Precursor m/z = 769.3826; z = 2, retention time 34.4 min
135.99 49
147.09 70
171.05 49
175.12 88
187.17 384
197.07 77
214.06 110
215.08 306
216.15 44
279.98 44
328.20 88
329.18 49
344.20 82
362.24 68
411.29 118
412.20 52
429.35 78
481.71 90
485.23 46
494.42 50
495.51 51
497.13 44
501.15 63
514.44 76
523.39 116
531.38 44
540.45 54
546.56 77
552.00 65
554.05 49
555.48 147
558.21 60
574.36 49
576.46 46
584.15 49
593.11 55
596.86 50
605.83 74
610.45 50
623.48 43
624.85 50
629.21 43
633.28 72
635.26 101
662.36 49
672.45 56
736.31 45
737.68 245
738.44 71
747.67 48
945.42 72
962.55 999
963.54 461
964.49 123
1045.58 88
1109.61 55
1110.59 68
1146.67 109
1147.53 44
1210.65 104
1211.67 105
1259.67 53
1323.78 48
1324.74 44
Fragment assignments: 175.12 y1 +R; 635.26 y5; 736.31 y6 +T; 962.55 y8 +PE; 481.71 y8²⁺; 1109.61 y9 +M[Oxidation]; 555.48 y9²⁺; 1210.65 y10 +T; 605.83 y10²⁺; 1323.78 y11 +L; 662.36 y11²⁺; 215.08 b2 +TI; 328.20 b3 +L; 429.35 b4 +T; 576.46 b5 +M[Oxidation]; 945.42 y8-NH3; 197.07 b2-H2O; 411.29 b4-H2O; 558.21 b5-H2O; 187.17 a2; 963.54 y8+i; 1324.74 y11+i
Putative peptide: TILTM[Oxidation]PETMSIER
ID confidence: 99%
Error: -1.4 ppm
Intensity explained: 56%
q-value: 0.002
Protein: Cysteine synthase (Ccel_3186, B8I0F0)
Organism: Ruminiclostridium cellulolyticum
Neutral mass: 1536.751 Da
Order taken from the database: T1-I2, P6-E7, M9-E12

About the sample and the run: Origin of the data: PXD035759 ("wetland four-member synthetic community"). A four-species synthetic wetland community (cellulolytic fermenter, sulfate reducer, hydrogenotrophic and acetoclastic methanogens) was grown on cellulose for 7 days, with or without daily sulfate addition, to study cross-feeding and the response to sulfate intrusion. Conditions of this sample: organism: Ruminiclostridium cellulolyticum + Desulfovibrio vulgaris + Methanospirillum hungatei + Methanosaeta concilii; strain: H10 + Hildenborough + JF-1 + GP6; material: cells (quad-culture cell pellet); medium: modified VM medium with 10 g/L cellulose. The sample was digested using trypsin. Setup: LTQ Orbitrap Elite, HCD. Low-resolution MS/MS; allow 0.5 m/z on fragment masses.